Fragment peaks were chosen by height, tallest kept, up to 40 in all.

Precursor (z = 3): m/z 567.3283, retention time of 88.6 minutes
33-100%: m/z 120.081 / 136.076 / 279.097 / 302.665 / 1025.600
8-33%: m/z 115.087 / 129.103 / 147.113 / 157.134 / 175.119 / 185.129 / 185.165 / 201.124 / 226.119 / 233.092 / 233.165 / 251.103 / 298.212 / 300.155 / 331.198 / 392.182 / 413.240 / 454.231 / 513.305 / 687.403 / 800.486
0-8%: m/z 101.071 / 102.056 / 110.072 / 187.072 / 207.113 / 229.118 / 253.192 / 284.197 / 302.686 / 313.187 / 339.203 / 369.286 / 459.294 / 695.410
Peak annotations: 101.071 [Imm-Q] | 129.103 [y1-H2O] | 136.076 [Imm-Y] | 147.113 [y1] | 157.134 [int. LA-CO] | 185.129 [int. LA] | 201.124 [int. DL-CO] | 226.119 [int. PQ] | 229.118 [int. DL] | 251.103 [a2] | 279.097 [b2] | 284.197 [int. ALV] | 298.212 [int. LAL] | 300.155 [int. DLA] | 313.187 [y3-H2O] | 331.198 [y3] | 339.203 [int. PQL] | 392.182 [b3] | 413.240 [int. DLAL] | 454.231 [int. PQLD] | 459.294 [y4] | 513.305 [y9²⁺] | 687.403 [y6] | 695.410 [int. PQLDIK] | 800.486 [y7] | 1025.600 [y9]
Call: YDLALVPQLDIKPSK, almost certain, 99%
Modified residues: none | Precursor mass error: +4.4 ppm | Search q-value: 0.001

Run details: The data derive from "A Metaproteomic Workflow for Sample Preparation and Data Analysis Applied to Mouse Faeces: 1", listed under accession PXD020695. Methodological study of metaproteomics on mouse faeces, assessing sample preparation (with or without low speed centrifugation to remove debris) and data analysis strategies such as metagenome-derived versus single-organism databases and one- versus two-step searches. Metaproteome results are compared with metagenome taxonomy and function. Recorded for this sample: organism: mouse gut metagenome; material: faeces. The proteins were cleaved with trypsin. Precursors were fragmented using HCD; instrument: Q Exactive HF.